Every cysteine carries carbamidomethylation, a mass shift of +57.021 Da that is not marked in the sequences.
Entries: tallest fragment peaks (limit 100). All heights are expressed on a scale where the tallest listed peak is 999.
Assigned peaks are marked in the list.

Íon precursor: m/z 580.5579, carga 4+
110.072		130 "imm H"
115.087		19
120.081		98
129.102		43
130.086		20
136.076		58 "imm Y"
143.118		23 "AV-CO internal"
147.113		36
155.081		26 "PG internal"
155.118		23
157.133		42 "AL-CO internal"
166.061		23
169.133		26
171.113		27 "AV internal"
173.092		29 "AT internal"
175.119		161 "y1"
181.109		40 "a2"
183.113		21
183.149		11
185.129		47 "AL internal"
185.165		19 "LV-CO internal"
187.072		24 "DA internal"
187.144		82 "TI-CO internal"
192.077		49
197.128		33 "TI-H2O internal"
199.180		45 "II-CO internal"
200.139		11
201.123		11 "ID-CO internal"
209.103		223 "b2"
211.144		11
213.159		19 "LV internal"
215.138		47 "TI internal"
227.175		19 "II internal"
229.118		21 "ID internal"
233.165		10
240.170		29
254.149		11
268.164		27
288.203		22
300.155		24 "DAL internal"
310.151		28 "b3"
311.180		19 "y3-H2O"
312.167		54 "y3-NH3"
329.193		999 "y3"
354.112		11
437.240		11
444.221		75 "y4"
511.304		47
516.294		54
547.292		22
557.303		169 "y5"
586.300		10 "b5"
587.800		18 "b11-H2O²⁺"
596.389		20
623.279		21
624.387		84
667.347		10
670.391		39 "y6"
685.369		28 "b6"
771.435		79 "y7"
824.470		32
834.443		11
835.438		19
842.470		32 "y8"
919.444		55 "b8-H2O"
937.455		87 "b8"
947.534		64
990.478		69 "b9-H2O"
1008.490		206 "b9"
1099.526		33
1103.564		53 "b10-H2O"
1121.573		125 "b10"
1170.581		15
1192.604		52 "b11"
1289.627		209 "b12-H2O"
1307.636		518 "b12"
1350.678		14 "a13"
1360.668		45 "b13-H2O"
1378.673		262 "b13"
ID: AHTYLVHDALADAVATIIDPGR
Match confidence: 99%
Chemical formula: C103H163N29O32
Cleavages seen: 17 of 21
From protein: non-specific serine/threonine protein kinase (LOC118280564, A0A9R0DXX9)
Protein's organism: Spodoptera frugiperda
Observed mass: 2318.202 Da
Order not shown by the fragments: A1-H2, Y4-L5, H7-D8, P20-G21

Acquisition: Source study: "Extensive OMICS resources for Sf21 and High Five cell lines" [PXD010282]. The study's record names Spodoptera frugiperda and Trichoplusia ni. Sample details: strain: Sf21; material: cells; extract: tryptic peptides, high pH reversed-phase prefractionated; method: MaxQuant Andromeda peak list, HCD FTMS. Protein digestion was performed with trypsin. Charge deconvolution was applied to those fragments whose charge was readable.